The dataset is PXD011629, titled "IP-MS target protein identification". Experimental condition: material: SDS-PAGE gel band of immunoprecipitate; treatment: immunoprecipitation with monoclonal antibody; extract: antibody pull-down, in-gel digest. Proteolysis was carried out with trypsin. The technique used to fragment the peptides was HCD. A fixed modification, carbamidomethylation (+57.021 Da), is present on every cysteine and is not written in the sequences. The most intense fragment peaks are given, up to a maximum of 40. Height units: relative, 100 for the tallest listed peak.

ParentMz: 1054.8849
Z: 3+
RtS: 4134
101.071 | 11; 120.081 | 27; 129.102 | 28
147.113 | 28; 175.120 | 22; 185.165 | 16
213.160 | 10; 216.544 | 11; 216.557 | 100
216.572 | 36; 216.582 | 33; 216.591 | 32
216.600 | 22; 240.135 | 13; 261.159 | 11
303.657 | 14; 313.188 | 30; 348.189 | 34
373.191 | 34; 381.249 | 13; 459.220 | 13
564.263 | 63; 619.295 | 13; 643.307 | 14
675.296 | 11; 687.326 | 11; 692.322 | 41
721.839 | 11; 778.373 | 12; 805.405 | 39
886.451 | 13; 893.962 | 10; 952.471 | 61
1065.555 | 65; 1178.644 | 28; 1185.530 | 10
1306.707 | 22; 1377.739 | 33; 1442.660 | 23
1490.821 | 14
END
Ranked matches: {"IVCVM[Oxidation]GPIDDSVASLVIAQLLFLQSESNK": 0.99}
Calculated monoisotopic mass: 3161.6352 Da
Error: -0.7 ppm
Intensity explained: 66%
Cleavages seen: 16 of 28
Protein: ATP-dependent Clp protease proteolytic subunit, mitochondrial (CLPP, Q16740)
Precursor neutral mass: 3161.633 Da
Stretches of unproven order: I1-V2, V4-M5, G6-I8, D9-V16, S25-E26
Fragment matches: 101.071 = Imm-Q, 120.081 = Imm-F, 129.102 = y(1)-H2O, 147.113 = y(1), 185.165 = a(2), 213.160 = b(2), 261.159 = y(2), 313.188 = int. IAQ, 348.189 = y(3), 373.191 = b(3), 459.220 = y(4)-H2O, 564.263 = y(5), 619.295 = b(5), 675.296 = y(6)-NH3, 692.322 = y(6), 805.405 = y(7), 886.451 = b(8), 952.471 = y(8), 1065.555 = y(9), 1178.644 = y(10), 1185.530 = b(11)-H2O, 1306.707 = y(11), 1377.739 = y(12), 1442.660 = b(14)-H2O, 1490.821 = y(13)